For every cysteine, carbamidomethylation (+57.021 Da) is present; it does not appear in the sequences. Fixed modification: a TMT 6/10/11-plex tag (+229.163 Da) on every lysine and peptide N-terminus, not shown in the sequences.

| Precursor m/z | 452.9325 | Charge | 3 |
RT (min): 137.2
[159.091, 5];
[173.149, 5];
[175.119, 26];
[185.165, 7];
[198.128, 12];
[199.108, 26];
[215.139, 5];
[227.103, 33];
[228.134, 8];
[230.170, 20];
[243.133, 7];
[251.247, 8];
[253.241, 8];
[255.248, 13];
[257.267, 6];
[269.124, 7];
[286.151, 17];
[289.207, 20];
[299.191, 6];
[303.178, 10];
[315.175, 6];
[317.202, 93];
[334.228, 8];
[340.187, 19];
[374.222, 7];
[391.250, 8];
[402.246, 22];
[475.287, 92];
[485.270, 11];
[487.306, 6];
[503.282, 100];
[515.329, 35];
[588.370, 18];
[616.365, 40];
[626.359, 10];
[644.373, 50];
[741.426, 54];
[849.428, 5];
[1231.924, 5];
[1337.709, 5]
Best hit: SWLPELVQR
Conf.: almost certain
PTMs: only the fixed ones | Monoisotopic mass: 1355.7764 Da | Precursor mass error: -0.6 ppm | Backbone bonds with an ion: 8 of 8 | From protein: Methylmalonate-semialdehyde/malonate-semialdehyde dehydrogenase [acylating], mitochondrial (A0A3Q2EJU0)
Peak identities: 175.119 y1, 303.178 y2, 402.246 y3, 515.329 y4, 644.373 y5, 741.426 y6, 317.202 b1, 503.282 b2, 616.365 b3, 286.151 y2-NH3, 626.359 y5-H2O, 485.270 b2-H2O, 289.207 a1, 475.287 a2, 588.370 a3, 199.108 PE-CO internal, 215.139 EL-CO internal, 227.103 PE internal, 228.134 VQ internal, 243.133 EL internal, 340.187 LPE internal, 159.091 immonium W, 230.170 intact tag

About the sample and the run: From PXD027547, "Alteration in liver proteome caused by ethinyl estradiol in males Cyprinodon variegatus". Material from Cyprinodon variegatus was analysed. Recorded for this sample: run type: fraction series; material: liver; sex: male; TMT mix: 5 ethinyl estradiol 100 ng/L pools and 5 solvent control (DMSO) pools; time: 7 days exposure. Enzymatic digestion was performed using trypsin. Spectra from LTQ Orbitrap Elite.